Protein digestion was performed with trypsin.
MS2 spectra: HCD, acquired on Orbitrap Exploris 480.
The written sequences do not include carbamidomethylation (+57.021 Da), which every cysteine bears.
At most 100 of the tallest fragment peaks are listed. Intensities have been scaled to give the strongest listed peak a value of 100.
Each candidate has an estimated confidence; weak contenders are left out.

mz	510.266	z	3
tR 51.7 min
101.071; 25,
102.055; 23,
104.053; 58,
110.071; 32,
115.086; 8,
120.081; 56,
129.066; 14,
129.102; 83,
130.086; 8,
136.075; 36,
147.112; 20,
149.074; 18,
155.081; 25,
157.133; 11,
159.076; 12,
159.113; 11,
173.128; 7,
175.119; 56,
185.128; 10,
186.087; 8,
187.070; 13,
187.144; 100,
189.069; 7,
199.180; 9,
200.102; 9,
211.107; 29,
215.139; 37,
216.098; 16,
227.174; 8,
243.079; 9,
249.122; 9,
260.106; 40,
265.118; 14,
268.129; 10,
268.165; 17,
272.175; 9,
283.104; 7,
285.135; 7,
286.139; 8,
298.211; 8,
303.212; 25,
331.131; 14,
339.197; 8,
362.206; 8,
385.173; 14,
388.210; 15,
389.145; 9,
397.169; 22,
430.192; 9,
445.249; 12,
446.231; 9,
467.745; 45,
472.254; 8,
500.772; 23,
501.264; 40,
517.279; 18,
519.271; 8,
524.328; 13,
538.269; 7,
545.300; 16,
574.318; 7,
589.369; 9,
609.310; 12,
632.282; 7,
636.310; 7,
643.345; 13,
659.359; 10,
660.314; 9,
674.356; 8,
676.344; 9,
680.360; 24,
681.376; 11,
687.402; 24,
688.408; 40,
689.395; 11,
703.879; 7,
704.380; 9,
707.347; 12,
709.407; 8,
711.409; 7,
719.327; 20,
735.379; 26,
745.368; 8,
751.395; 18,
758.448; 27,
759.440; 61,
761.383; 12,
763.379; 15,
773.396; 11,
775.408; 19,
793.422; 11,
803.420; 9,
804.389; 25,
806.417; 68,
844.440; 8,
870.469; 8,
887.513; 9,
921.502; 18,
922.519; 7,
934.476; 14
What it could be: {"IN(-17.03)GEVVPGHQPDKR": 0.70}
Measured neutral mass: 1527.776 Da
Peak identities: 175.12 = y1, 303.21 = y2, 643.35 = y5, 934.48 = y8, 467.75 = y8++, 517.28 = y9++, 211.11 = b2, 268.13 = b3, 397.17 = b4, 763.38 = y6-NH3, 674.36 = b7-H2O, 101.07 = immonium Q, 102.06 = immonium E, 110.07 = immonium H